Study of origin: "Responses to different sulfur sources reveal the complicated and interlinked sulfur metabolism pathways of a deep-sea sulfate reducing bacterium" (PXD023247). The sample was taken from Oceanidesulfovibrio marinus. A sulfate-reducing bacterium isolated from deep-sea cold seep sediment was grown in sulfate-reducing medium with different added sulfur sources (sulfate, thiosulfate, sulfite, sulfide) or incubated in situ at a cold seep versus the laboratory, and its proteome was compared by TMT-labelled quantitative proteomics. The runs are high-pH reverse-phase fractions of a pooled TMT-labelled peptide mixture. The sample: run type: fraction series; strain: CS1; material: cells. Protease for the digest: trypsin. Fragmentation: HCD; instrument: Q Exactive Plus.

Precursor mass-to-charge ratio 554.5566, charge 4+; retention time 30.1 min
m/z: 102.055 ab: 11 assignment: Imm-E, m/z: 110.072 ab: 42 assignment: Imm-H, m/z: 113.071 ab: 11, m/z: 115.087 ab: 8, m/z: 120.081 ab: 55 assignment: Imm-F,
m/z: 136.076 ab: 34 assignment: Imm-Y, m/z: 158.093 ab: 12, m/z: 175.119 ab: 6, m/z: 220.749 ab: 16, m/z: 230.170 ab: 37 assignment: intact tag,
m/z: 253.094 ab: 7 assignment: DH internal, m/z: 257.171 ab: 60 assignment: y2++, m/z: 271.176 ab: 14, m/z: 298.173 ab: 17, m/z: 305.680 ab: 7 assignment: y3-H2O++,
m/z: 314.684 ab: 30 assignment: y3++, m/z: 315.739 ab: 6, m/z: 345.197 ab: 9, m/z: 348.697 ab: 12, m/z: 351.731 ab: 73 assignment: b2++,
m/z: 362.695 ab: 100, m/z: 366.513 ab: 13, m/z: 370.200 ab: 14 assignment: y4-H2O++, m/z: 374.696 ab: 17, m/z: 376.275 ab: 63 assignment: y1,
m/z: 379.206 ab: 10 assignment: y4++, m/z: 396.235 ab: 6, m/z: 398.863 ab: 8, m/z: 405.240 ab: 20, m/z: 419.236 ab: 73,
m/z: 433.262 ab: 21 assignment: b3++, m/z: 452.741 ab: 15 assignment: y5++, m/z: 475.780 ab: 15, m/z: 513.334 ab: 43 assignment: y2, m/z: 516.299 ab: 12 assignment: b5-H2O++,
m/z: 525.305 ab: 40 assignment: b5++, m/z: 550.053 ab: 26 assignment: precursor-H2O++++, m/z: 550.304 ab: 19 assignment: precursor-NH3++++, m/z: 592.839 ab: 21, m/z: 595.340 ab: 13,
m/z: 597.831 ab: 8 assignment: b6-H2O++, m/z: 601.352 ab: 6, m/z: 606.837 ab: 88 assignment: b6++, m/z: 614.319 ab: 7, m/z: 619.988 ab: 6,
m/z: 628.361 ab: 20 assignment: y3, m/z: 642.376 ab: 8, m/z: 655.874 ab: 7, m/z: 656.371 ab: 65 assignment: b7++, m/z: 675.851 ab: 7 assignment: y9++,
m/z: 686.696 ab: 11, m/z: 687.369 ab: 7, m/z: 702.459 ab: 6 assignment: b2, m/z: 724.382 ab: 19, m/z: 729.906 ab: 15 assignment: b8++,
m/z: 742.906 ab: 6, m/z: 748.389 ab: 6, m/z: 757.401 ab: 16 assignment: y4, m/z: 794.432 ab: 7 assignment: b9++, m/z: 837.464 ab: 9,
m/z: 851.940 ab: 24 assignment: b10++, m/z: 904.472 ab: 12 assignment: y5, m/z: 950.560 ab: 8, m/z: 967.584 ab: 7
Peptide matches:
  [+229.1629]-K[+229.1629]DYPSYVFEDHK[+229.1629] [near certain]
Mods: a TMT 6/10/11-plex tag on the N-terminus, a TMT 6/10/11-plex tag on K1 and a TMT 6/10/11-plex tag on K12; Elemental formula: C95[13C]12H158N19[15N]3O28; Monoisotopic mass: 2214.1930 Da; Precursor error: +2.0 ppm; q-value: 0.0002; From protein: Small ribosomal subunit protein uS3 (rpsC, A0A6P1ZF95); Residues: 26-37; Measured neutral mass: 2214.197 Da; Stretches of unproven order: K1-D2, P4-S5